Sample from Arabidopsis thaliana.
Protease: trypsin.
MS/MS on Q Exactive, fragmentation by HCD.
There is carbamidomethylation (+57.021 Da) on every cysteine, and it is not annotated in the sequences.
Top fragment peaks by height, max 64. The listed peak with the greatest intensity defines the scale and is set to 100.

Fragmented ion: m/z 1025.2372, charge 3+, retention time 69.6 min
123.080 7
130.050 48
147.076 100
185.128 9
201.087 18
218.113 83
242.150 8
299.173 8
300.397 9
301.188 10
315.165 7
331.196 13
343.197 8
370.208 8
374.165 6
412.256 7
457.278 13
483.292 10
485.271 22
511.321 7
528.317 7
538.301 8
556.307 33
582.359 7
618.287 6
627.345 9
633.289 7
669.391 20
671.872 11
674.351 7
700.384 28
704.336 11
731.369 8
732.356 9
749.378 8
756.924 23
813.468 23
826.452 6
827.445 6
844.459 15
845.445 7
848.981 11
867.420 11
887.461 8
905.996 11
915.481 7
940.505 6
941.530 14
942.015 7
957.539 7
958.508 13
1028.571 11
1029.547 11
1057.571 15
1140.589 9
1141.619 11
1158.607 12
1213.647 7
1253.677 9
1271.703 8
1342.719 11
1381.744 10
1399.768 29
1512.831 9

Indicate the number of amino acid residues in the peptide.
It contains 32 residues.

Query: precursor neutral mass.
Taking the proton mass 1.00728 off the m/z and then multiplying by 3 gives 3072.690 Da.

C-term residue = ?
That is glutamine (Q).

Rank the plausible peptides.
GGVTGLAIW[+31.9898]AVTLAGILAGGALLVYNTSALAQ
Chance of being right: 90%

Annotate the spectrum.
130.050 is y1-NH3, 147.076 is y1, 185.128 is internal LA, 201.087 is y2-NH3, 218.113 is y2, 242.150 is internal GLA, 299.173 is internal LAGG, 315.165 is b4, 331.196 is y3, 343.197 is internal TGLA, 374.165 is internal NTSA, 457.278 is a6, 485.271 is b6, 538.301 is b7-H2O, 556.307 is b7, 669.391 is b8, 867.420 is y8, 887.461 is b9, 1057.571 is b11, 1158.607 is b12, 1253.677 is b13-H2O, 1271.703 is b13, 1381.744 is b15-H2O, 1512.831 is b16

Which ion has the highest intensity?
m/z 147.076 is assigned as y1, that is, the last residue (Q), charge 1+.

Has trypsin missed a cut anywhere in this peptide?
Zero missed sites.